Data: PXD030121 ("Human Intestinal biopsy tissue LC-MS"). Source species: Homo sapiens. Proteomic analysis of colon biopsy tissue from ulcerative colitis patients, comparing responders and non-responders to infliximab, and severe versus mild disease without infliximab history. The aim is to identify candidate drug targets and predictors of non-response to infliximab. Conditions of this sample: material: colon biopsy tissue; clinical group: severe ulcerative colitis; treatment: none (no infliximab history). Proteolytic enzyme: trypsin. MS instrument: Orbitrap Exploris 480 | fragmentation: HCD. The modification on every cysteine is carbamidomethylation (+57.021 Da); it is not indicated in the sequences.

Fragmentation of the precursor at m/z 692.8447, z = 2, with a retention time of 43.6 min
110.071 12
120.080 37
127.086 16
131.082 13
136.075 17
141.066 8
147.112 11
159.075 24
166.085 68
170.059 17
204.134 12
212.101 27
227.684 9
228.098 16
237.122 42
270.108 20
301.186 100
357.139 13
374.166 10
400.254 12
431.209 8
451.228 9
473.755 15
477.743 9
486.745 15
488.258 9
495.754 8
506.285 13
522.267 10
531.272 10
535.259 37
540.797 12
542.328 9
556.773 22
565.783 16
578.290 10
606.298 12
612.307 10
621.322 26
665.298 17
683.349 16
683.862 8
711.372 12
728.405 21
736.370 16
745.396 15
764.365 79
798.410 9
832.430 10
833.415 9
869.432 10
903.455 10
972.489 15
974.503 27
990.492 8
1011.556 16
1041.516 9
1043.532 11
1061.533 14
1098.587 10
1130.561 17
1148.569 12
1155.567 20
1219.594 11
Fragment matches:
H immonium 110.07
F immonium 120.08
a2 131.08
b2-H2O 141.07
b2 159.08
y1 166.09
b3-H2O 212.10
y2 237.12
b9^2+ 431.21
b11-H2O^2+ 522.27
b11^2+ 531.27
PNSHV internal 535.26
b12-H2O^2+ 565.78
y11^2+ 578.29
y6 621.32
b7 665.30
a8 736.37
b8 764.37
b10 974.50
b11 1061.53
b12-H2O 1130.56
b12 1148.57
y11 1155.57
b13 1219.59
Sequence: ASAPNSHVPLSSAF
Est. probability: 0.99
Mods: none
Calculated monoisotopic mass: 1383.6783 Da
Intensity explained: 49%
Bond coverage: 9 of 13
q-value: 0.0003
Order taken from the database: A1-S2, P4-H7